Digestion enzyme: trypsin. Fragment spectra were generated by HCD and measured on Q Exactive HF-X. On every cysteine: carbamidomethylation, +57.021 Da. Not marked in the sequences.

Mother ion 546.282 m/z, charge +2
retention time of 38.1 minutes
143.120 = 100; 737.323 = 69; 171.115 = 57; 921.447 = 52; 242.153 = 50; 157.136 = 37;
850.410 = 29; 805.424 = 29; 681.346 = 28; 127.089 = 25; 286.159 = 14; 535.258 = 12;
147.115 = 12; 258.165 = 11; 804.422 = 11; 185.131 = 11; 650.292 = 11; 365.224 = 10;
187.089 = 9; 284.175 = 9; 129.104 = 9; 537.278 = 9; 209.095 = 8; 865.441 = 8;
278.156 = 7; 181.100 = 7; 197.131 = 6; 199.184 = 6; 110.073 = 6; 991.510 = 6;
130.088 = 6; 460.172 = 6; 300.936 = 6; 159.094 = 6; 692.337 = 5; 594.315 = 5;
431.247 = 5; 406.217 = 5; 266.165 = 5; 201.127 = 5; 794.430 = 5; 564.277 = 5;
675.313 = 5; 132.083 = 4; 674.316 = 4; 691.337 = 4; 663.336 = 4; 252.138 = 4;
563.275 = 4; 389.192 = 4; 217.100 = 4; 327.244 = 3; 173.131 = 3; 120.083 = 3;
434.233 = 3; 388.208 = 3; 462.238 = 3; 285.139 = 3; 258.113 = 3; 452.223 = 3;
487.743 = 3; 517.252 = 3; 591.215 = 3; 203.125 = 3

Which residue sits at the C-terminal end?
K, that is, lysine.

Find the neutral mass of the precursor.
It is 1090.549 Da, since (m/z − 1.00728) × 2 gives that value.

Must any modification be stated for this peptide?
Negative.

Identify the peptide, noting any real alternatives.
GIALSDEQMK
Confidence: 0.99
Other candidates: nothing close

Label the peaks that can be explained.
147.12 y1; 278.16 y2; 406.22 y3; 535.26 y4; 650.29 y5; 737.32 y6; 850.41 y7; 921.45 y8; 171.12 b2; 242.15 b3; 129.10 y1-H2O; 130.09 y1-NH3; 388.21 y3-H2O; 389.19 y3-NH3; 517.25 y4-H2O; 452.22 y8-H2O^2; 143.12 a2; 537.28 precursor-H2O^2; 157.14 internal IA-CO; 173.13 internal LS-CO; 185.13 internal IA; 201.13 internal LS; 258.11 internal EQ; 460.17 internal SDEQ

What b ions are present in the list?
b2 and b3.

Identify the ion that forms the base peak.
The signal at m/z 143.120 corresponds to a2, namely the first 2 residues (GI), charge 1+, minus CO.